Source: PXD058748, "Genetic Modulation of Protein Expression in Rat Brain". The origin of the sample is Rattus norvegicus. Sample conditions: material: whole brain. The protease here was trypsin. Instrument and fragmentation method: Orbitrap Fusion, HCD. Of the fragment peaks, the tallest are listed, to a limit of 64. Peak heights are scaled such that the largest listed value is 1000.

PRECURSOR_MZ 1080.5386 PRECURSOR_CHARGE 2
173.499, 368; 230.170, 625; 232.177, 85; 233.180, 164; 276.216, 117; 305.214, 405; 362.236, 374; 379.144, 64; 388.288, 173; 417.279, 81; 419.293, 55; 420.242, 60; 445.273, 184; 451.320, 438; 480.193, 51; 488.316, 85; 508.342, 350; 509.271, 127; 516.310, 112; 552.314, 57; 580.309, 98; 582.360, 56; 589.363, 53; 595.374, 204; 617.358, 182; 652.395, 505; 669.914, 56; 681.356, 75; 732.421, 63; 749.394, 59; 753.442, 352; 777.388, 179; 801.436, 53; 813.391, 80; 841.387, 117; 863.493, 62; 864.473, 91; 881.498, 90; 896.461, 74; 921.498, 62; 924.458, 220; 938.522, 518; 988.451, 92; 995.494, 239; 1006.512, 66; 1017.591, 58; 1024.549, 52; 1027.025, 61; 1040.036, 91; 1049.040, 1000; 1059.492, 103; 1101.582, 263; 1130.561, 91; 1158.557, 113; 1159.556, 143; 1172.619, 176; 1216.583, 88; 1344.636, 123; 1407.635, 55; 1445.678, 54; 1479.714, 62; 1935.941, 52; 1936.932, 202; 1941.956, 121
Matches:
  (tmtpro)-GM(ox)ATC(cam)FAYGQTGSGK(tmtpro) (almost certain, 99%)
Molecular formula: C80[13C]14H148N20[15N]4O29S2; Error: -0.5 ppm; Backbone bonds with an ion: 14 of 14; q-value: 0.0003; Precursor neutral mass: 2159.063 Da
Annotated peaks: y7 938.522 | y4 652.395 | y1 451.320 | whole tag 305.214 | b1 362.236 | y5 753.442 | y2 508.342 | y8 1101.582 | b7-CH4SO 995.494 | b6-CH4SO 924.458 | y3 595.374 | b2-CH4SO 445.273 | b4-CH4SO 617.358 | b5-CH4SO 777.388 | y9 1172.619 | b8-CH4SO M+1 1159.556 | b2 509.271 | b5 841.387 | b8-CH4SO 1158.557 | b3-CH4SO 516.310 | b7 1059.492 | b3 580.309 | b6 988.451 | y6-NH3 864.473 | y6 881.498 | a5 813.391 | b4 681.356 | internal C(cam)FA 379.144 | y7-NH3 921.498 | y11 1479.714 | y6-H2O 863.493 | a3 552.314 | b10 1407.635 | internal ATC(cam)F 480.193